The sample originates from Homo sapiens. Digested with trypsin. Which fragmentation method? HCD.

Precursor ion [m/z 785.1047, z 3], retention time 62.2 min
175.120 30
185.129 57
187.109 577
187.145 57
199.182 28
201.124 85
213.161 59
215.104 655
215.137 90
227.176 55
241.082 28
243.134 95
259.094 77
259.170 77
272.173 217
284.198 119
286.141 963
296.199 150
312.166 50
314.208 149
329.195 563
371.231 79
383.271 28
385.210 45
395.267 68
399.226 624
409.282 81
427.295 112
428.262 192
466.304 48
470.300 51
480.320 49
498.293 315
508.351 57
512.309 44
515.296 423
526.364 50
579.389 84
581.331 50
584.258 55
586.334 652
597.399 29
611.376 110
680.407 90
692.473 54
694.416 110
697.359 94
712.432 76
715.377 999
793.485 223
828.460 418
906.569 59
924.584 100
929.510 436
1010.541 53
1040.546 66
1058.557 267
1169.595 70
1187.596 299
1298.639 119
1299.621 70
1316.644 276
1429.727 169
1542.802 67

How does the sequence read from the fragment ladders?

The neutral mass of the precursor (m/z 785.1047, 3+) is 2352.292 Da.

y series read C-terminus first; origin at water plus a proton (19.018):
y1 175.120: +156.102 = R
y2 272.173: +97.053 = P
y3 329.195: +57.022 = G
y4 428.262: +99.067 = V
y5 515.296: +87.034 = S
y6 586.334: +71.038 = A
y7 715.377: +129.043 = E
y8 828.460: +113.083 = L/I
y9 929.510: +101.050 = T
y10 1058.557: +129.047 = E
y11 1187.596: +129.039 = E
y12 1316.644: +129.048 = E
y13 1429.727: +113.083 = L/I
y14 1542.802: +113.075 = L/I
Subtract the last y ion from the whole peptide (MH+): 810.50 = a stretch that the mass alone does not identify

b ladder (N-terminus first), start = proton (1.007):
b2 215.104: +214.097 = perhaps D + V (order unknown)
b3 286.141: +71.037 = A
b4 399.226: +113.085 = L/I
b5 498.293: +99.067 = V
b6 611.376: +113.083 = L/I
b7 712.432: +101.056 = T
b9 924.584: +212.152 = perhaps L/I + V (order unknown)

Across the two ladders, b 712.432 to the complement of y 1542.802: 99.07 = V

Reading, N- to C-terminus: <gap 214.097>ALVLTVLLEEETLEASVGPR (unresolved stretches are given as masses). L = Leu or Ile.

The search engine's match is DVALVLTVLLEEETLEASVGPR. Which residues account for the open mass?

214.097 Da is DV, whose residues add up to 214.095.
Peptide mass: 2352.279 Da (calculated).

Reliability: near certain, 99%
Ions assigned: 175.120: y_1, 185.129: internal AL, 187.109: a_2, 199.182: internal LL-CO, 201.124: internal TV, 213.161: internal LV, 215.104: b_2, 227.176: internal LL, 241.082: internal EE-H2O, 243.134: internal LE, 259.094: internal EE, 272.173: y_2, 284.198: internal VAL, 286.141: b_3, 296.199: internal VLT-H2O, 312.166: y_3-NH3, 314.208: internal VLT, 329.195: y_3, 371.231: a_4, 399.226: b_4, 427.295: internal LVLT, 428.262: y_4, 470.300: a_5, 498.293: b_5, 515.296: y_5, 586.334: y_6, 611.376: b_6, 694.416: b_7-H2O, 712.432: b_7, 715.377: y_7, 793.485: b_8-H2O, 828.460: y_8, 906.569: b_9-H2O, 924.584: b_9, 929.510: y_9, 1040.546: y_10-H2O, 1058.557: y_10, 1169.595: y_11-H2O, 1187.596: y_11, 1298.639: y_12-H2O, 1299.621: y_12-NH3, 1316.644: y_12, 1429.727: y_13, 1542.802: y_14